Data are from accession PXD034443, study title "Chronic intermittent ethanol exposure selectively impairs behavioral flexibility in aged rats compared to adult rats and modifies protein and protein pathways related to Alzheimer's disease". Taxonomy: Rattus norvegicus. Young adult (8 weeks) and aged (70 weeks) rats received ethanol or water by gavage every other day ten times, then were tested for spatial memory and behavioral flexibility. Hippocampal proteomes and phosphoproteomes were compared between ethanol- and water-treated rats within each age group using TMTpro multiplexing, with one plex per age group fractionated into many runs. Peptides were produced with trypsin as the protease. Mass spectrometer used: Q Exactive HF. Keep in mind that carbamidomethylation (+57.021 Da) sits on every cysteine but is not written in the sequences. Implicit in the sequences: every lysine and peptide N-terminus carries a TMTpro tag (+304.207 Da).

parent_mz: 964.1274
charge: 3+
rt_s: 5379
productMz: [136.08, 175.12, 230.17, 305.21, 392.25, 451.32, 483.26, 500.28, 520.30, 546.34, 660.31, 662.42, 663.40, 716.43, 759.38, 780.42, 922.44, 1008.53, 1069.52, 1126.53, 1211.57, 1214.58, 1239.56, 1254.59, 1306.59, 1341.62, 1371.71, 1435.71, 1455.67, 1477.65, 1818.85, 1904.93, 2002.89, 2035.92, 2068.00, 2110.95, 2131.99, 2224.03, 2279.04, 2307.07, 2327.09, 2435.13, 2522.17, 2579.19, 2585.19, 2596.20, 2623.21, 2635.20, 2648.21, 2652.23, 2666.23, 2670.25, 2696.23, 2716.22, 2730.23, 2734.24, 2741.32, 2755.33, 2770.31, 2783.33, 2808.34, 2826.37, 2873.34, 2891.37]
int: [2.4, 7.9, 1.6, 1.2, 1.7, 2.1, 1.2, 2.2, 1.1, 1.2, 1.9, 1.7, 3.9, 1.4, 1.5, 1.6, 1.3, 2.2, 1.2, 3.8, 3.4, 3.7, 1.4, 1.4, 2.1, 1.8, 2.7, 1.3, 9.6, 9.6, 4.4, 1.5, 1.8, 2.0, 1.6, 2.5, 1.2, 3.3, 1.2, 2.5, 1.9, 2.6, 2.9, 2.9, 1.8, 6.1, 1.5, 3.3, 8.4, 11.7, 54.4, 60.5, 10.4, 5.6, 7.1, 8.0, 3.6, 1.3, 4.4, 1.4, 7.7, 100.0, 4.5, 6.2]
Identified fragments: 175.12 (y1 +R), 500.28 (y4 +PVE), 660.31 (y5 +C), 759.38 (y6 +V), 922.44 (y7 +Y), 1069.52 (y8 +F), 1126.53 (y9 +G), 1254.59 (y10 +Q), 1341.62 (y11 +S), 1455.67 (y12 +N), 1818.85 (y15 +IID(+21.98)), 2110.95 (y17 +YE), 2224.03 (y18 +I), 392.25 (b1 +S), 520.30 (b2 +Q), 780.42 (b4 +M(+15.99)I), 1435.71 (b9), 2131.99 (b15), 483.26 (y4-NH3), 2307.07 (y19-CH4SO), 2435.13 (y20-CH4SO), 716.43 (b4-CH4SO), 1008.53 (b6-CH4SO), 1371.71 (b9-CH4SO), 1904.93 (b14-CH4SO), 2068.00 (b15-CH4SO), 2327.09 (b17-CH4SO), 136.08 (imm Y), 305.21 (cleaved tag)
Proposed peptide: SQM(+15.99)IYEIIDNSQGFYVCPVER, carrying a sodium ion in place of a proton (+21.982 Da) at an undetermined site
Estimated confidence: uncertain
Runners-up: nothing close
Neutral mass: 2889.360 Da